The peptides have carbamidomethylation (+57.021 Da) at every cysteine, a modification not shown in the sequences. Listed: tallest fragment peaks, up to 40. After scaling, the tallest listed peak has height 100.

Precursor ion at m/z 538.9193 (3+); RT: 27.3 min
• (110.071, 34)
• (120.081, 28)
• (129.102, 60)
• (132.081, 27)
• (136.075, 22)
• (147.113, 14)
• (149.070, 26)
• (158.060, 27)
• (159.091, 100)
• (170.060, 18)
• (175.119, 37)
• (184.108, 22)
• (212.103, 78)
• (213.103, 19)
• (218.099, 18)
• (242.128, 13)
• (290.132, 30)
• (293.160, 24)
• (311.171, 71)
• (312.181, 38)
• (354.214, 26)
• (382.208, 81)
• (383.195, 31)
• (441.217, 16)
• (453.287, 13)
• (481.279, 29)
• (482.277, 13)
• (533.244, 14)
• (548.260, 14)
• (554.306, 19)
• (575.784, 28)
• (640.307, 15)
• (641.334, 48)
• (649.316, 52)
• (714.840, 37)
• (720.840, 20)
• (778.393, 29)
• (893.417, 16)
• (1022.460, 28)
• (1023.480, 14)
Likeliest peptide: WMFKEDHSLEHR
Probability: 0.99
Modified residues: none
Formula: C72H103N21O20S
Precursor error: -3.0 ppm
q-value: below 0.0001
Protein: Gamma-aminobutyric acid receptor-associated protein-like 2 (GABARAPL2, P60520)
Position in protein: 3-14
Organism: Homo sapiens
Measured neutral mass: 1613.736 Da
Order taken from the database: none
Fragment matches:
• (110.071, 34) imm(H)
• (120.081, 28) imm(F)
• (129.102, 60) ?
• (132.081, 27) ?
• (136.075, 22) ?
• (147.113, 14) ?
• (149.070, 26) ?
• (158.060, 27) ?
• (159.091, 100) imm(W)
• (170.060, 18) ?
• (175.119, 37) y1
• (184.108, 22) ?
• (212.103, 78) ?
• (213.103, 19) ?
• (218.099, 18) ?
• (242.128, 13) ?
• (290.132, 30) a2
• (293.160, 24) ?
• (311.171, 71) ?
• (312.181, 38) y2
• (354.214, 26) ?
• (382.208, 81) ?
• (383.195, 31) ?
• (441.217, 16) y3
• (453.287, 13) ?
• (481.279, 29) ?
• (482.277, 13) ?
• (533.244, 14) p-NH3^3
• (548.260, 14) ?
• (554.306, 19) y4
• (575.784, 28) y9^2
• (640.307, 15) y10-H2O^2
• (641.334, 48) y5
• (649.316, 52) y10^2
• (714.840, 37) y11^2
• (720.840, 20) ?
• (778.393, 29) y6
• (893.417, 16) y7
• (1022.460, 28) y8
• (1023.480, 14) ?

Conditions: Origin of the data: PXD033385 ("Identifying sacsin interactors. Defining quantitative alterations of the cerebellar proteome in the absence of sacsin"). The study's record names Homo sapiens and Mus musculus. Peptides were produced with trypsin as the protease. Fragmentation by HCD.